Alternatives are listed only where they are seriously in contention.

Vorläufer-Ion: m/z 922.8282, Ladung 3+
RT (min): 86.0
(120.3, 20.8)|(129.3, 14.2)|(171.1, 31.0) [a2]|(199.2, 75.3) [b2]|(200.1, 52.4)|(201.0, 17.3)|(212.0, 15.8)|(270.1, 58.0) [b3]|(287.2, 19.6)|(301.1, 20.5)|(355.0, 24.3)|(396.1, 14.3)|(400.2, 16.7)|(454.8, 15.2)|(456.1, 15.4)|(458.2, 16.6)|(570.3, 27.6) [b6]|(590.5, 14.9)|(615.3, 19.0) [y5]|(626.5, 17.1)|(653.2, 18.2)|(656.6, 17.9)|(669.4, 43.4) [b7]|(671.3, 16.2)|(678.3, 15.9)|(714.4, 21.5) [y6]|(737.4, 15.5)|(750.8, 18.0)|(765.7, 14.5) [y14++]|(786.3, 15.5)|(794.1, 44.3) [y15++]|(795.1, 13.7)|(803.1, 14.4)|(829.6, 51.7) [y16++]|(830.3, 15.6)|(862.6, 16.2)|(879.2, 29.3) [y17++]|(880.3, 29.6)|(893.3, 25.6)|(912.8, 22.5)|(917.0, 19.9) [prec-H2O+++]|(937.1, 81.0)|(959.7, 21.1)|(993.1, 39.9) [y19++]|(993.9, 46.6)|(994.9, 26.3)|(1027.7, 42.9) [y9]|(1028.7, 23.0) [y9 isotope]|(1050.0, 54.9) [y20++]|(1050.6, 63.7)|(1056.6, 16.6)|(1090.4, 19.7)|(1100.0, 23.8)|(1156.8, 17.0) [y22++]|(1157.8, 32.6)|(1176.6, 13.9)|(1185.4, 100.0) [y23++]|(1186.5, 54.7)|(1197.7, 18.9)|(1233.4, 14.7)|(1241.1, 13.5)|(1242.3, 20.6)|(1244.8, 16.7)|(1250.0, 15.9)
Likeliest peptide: (fo)-GIAQGDVILDVAGTSVSKPSEVQAQIR, fairly high
Elemental formula: C118H200N34O42 | Calculated mass: 2765.4559 Da | Mass error: +2.5 ppm | Matched intensity: 40% | Bonds covered: 14 of 26

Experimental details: The sample is from Methylorubrum extorquens PA1. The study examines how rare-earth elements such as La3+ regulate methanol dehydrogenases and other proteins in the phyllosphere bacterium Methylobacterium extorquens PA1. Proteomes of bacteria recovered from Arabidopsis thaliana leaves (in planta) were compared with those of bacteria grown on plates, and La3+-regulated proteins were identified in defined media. Sample conditions: strain: PA1; material: bacterial cells. Digestion was done with trypsin. Acquisition: HCD on Orbitrap Fusion. Fragment masses are of low resolution, good to about 0.5 m/z.